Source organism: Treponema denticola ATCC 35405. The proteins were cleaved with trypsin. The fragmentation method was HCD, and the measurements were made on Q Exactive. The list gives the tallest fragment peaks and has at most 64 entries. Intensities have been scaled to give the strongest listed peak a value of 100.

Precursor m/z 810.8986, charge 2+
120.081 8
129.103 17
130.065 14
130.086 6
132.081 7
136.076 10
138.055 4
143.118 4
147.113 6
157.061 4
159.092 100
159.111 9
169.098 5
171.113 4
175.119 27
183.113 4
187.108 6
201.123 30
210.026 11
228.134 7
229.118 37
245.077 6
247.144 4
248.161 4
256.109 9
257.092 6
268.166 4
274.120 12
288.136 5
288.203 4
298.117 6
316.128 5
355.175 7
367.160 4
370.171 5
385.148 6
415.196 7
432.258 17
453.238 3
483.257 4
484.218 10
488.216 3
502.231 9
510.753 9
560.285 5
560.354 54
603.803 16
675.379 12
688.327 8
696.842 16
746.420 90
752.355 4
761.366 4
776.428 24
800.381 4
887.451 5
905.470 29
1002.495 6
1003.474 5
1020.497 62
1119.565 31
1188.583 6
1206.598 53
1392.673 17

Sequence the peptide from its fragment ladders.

Neutral precursor mass: 1619.783 Da, from m/z 810.8986 at charge 2+.

Reading the y ions from the C-terminus, with water plus a proton (19.018) as the start:
y1 175.119: +156.101 = R
y2 288.203: +113.084 = L/I
y4 432.258: +144.055 = tentatively G + S, order unknown
y5 560.354: +128.096 = K
y6 675.379: +115.025 = D
y7 776.428: +101.049 = T
y8 905.470: +129.042 = E
y9 1020.497: +115.027 = D
y10 1119.565: +99.068 = V
y11 1206.598: +87.033 = S
y12 1392.673: +186.075 = W
The gap from the last y ion to the whole peptide (MH+) is 228.12, which corresponds to tentatively D + L/I, or E + V, order unknown

In the b series, reading runs from the N-terminus and begins at a proton (1.007):
b2 229.118: +228.111 = tentatively D + L/I, or E + V, or M + P, order unknown
b3 415.196: +186.078 = W
b4 502.231: +87.035 = S

That gives (228.111 Da)WSVDETDK(144.055 Da)LR; these steps do not settle the rest. Leu and Ile weigh the same, so both are written L.

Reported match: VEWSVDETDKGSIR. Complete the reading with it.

228.111 Da is VE, whose residues add up to 228.111.
144.055 Da is GS, whose residues add up to 144.053.
Peptide mass: 1619.779 Da (calculated).

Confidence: very strong
Ions assigned: 159.092 -> imm W; 1020.497 -> y9; 560.354 -> y5; 1206.598 -> y11; 229.118 -> b2; 1119.565 -> y10; 201.123 -> a2; 905.470 -> y8; 175.119 -> y1; 776.428 -> y7; 432.258 -> y4; 1392.673 -> y12; 603.803 -> y11 2+; 696.842 -> y12 2+; 675.379 -> y6; 274.120 -> int. WS; 484.218 -> b4-H2O; 256.109 -> int. WS-H2O; 510.753 -> y9 2+; 159.111 -> int. SV-CO; 502.231 -> b4; 688.327 -> y12-NH3 2+; 415.196 -> b3; 245.077 -> int. DE; 187.108 -> int. SV; 1002.495 -> y9-H2O; 1188.583 -> y11-H2O; 298.117 -> int. EW-H2O; 1003.474 -> y9-NH3; 887.451 -> y8-H2O; 316.128 -> int. EW; 169.098 -> int. SV-H2O; 560.285 -> y10 2+; 288.136 -> int. EW-CO; 761.366 -> y13 2+; 752.355 -> y13-H2O 2+; 288.203 -> y2; 453.238 -> y8 2+; 488.216 -> int. WSVD